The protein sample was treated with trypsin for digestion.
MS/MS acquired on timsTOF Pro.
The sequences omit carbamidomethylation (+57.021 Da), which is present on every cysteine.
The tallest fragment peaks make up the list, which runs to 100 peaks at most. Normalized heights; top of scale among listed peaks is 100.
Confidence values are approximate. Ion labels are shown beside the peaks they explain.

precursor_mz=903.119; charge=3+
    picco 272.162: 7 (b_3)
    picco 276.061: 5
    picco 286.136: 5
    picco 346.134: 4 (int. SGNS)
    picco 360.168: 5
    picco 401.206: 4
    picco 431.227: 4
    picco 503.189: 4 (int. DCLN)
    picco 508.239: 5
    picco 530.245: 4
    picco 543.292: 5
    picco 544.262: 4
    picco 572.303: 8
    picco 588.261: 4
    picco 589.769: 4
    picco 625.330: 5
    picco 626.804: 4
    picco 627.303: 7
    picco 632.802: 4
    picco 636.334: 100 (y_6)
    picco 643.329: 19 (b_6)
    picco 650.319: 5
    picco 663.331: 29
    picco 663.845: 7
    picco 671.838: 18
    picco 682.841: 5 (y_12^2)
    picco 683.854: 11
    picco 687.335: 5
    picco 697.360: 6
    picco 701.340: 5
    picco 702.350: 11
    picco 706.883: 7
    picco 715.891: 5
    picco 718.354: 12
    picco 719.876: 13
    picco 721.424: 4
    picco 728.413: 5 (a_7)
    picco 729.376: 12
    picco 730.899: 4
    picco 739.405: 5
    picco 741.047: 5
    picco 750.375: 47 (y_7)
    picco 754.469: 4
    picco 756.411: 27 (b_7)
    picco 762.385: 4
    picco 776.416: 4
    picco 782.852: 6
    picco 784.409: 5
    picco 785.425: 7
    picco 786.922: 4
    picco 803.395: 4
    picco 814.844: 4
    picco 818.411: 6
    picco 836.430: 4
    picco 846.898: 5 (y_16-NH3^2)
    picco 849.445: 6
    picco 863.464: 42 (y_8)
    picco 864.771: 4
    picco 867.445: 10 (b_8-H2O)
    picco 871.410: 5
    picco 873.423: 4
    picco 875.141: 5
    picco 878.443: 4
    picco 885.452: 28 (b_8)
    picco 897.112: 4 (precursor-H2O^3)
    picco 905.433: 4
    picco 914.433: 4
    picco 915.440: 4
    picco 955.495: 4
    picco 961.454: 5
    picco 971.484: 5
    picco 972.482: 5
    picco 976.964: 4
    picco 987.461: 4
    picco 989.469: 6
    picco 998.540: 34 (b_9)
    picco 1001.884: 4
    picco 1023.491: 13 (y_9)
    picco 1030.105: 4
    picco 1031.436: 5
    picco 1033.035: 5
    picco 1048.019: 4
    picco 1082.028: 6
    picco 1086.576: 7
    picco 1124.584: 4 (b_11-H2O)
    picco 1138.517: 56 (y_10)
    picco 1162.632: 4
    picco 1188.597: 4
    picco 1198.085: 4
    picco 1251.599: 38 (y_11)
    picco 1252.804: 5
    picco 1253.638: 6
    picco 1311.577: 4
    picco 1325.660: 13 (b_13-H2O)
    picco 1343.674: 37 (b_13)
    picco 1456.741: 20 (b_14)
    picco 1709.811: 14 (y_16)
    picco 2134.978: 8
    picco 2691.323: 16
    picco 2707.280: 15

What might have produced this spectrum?
* LTGLEELEISGNSLLDCLNPGTFSK 0.99

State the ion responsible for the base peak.
m/z 636.334 is identified as y_6, representing the last 6 residues (PGTFSK), charge 1+.